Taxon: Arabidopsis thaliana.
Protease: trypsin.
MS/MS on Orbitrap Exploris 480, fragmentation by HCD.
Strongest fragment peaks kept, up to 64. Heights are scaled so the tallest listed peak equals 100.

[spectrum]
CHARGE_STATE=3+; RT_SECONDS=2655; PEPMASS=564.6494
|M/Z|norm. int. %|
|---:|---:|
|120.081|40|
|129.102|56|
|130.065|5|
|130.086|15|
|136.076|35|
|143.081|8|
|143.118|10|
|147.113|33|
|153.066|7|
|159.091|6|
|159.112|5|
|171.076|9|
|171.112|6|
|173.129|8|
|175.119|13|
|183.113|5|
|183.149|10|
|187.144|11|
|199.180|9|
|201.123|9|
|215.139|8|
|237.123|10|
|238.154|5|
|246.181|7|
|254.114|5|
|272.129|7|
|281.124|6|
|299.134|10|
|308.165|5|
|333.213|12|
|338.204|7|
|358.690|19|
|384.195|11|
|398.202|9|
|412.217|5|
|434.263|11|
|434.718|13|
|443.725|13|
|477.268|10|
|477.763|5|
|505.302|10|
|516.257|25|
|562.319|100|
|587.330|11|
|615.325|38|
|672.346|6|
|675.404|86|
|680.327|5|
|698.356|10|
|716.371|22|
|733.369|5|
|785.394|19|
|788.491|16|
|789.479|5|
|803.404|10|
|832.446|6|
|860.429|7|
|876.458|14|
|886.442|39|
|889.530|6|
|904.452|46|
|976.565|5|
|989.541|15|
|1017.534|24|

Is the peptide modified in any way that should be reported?
No reportable modification.

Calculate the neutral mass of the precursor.
M = (m/z − 1.00728) × 3 = 1690.926 Da.

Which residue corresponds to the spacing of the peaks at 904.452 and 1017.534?
Gap: 113.082 | Match: leucine or isoleucine (L/I) | Residue mass: 113.084

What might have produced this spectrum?
1) DRPFVTSTIIGATSVK: 99%

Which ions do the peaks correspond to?
F immonium at 120.08 | y(1)-H2O at 129.10 | y(1)-NH3 at 130.09 | internal-IG-CO at 143.12 | y(1) at 147.11 | internal-IG at 171.11 | internal-VT-CO at 173.13 | internal-VT-H2O at 183.11 | internal-TI-CO at 187.14 | internal-VT at 201.12 | internal-TI at 215.14 | y(2) at 246.18 | b(5)++ at 308.17 | y(3) at 333.21 | y(7)++ at 338.20 | b(6)++ at 358.69 | y(4) at 434.26 | b(8)-H2O++ at 443.73 | y(5) at 505.30 | b(4) at 516.26 | y(6) at 562.32 | a(5) at 587.33 | b(5) at 615.33 | y(7) at 675.40 | b(6)-H2O at 698.36 | b(6) at 716.37 | b(7)-H2O at 785.39 | y(8) at 788.49 | b(7) at 803.40 | a(8) at 876.46 | b(8)-H2O at 886.44 | y(9) at 889.53 | b(8) at 904.45 | y(10) at 976.57 | a(9) at 989.54 | b(9) at 1017.53

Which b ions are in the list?
b4, b5, b6, b7, b8 and b9.

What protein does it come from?
F19P19.12 protein (F19P19.12, P93818), residues 401 to 416 (other genes whose proteins hold it: 3).